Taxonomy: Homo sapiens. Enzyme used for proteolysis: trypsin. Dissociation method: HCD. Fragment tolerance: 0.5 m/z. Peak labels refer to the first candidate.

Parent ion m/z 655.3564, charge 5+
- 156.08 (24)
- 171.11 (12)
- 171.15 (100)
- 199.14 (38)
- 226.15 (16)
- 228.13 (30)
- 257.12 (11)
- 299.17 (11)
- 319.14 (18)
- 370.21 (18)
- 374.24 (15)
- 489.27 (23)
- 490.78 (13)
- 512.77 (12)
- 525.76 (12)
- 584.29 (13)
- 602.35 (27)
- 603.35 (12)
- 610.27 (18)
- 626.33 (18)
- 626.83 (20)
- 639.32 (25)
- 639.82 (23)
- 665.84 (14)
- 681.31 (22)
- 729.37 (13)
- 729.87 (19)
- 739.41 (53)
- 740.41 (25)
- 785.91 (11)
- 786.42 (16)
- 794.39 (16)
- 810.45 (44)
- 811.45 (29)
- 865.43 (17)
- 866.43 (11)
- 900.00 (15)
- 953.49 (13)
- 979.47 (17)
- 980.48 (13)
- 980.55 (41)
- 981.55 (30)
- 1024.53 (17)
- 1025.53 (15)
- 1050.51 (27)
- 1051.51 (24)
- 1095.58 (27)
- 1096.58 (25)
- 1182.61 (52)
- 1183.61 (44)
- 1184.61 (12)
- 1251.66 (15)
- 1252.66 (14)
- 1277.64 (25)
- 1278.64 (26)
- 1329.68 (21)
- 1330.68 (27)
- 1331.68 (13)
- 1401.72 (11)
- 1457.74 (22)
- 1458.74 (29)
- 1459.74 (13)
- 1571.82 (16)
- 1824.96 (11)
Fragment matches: no assignments
Peptide: unknown
Neutral mass: 3271.746 Da